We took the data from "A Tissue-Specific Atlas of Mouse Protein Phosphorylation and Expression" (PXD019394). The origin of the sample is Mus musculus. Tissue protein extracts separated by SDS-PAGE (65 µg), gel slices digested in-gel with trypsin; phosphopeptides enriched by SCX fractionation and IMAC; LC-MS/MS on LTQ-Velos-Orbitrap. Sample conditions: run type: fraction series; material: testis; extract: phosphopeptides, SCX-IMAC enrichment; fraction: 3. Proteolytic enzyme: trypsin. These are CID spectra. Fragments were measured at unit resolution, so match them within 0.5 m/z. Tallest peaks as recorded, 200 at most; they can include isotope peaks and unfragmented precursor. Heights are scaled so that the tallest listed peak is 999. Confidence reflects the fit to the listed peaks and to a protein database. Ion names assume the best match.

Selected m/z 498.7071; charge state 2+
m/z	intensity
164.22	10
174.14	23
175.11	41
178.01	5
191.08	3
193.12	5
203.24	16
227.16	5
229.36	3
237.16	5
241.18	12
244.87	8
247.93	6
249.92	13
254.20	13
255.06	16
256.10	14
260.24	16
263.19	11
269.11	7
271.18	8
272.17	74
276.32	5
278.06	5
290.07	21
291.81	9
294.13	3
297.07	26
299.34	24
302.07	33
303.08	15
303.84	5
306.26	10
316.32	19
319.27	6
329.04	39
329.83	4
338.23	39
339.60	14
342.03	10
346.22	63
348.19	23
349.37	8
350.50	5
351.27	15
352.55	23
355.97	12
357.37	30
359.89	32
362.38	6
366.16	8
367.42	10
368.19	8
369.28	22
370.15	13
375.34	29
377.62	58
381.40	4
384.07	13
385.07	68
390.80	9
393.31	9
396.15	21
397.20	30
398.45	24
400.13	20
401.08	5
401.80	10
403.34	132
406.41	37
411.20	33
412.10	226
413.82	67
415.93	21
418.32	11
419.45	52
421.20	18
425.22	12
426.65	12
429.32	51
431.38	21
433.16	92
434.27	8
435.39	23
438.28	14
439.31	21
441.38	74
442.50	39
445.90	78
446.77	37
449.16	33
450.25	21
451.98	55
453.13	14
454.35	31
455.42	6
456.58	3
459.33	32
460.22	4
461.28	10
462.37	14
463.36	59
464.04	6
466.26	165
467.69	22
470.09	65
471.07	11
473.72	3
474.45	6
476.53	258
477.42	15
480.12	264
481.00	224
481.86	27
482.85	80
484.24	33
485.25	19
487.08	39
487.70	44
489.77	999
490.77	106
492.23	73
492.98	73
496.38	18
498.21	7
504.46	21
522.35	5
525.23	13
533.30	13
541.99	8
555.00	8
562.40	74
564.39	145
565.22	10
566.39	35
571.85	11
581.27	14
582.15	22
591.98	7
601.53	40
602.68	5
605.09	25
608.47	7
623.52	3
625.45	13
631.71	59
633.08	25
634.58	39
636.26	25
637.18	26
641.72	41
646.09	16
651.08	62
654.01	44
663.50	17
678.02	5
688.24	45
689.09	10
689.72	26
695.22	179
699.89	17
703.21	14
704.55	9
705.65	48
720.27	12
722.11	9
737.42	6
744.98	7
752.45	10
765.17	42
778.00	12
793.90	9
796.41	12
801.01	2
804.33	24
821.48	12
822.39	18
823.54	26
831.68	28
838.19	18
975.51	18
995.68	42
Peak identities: prec-H2O++ (489.77), y7++ (412.10), y6 (695.22), y5 (564.39), b3 (433.16), y3 (346.22), b5 (651.08), b6 (765.17), y1 (175.11), b2 (302.07), b7-H2O (804.33), b1 (174.14), y5 isotope (565.22), b3 isotope (434.27)
Top candidate: (ac)-MQMAM(ox)NGR [95%]
Molecular formula: C37H65N13O13S3; Calculated monoisotopic mass: 995.3987 Da; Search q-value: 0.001; Protein match: Aspartyl aminopeptidase (Dnpep, Q3TVK3); Protein's organism: Mus musculus; Order not fixed by the main ion series: A4-M5